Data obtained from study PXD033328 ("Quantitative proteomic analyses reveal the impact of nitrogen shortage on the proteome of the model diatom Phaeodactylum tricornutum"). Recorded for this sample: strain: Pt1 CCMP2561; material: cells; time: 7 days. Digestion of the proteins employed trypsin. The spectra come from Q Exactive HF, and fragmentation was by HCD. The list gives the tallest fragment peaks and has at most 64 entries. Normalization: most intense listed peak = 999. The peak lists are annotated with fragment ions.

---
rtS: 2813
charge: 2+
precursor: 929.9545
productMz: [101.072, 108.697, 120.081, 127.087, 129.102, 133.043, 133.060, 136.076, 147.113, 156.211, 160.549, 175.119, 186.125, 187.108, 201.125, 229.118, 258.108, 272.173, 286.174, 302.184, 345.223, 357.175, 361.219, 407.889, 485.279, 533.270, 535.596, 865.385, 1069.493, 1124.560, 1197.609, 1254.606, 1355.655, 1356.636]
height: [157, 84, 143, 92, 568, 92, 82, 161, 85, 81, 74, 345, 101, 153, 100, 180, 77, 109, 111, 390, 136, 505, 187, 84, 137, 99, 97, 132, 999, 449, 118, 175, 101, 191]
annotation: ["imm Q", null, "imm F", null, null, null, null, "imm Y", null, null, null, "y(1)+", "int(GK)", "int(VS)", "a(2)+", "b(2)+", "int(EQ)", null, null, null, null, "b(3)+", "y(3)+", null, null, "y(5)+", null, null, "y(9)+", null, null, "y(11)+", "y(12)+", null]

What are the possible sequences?
VEQFTGKPYEFGDVSR
P(correct): 0.99

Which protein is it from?
Uncharacterized protein (PTTT1_LOCUS39755, A0A8J9X7Y4), residues 229 to 244.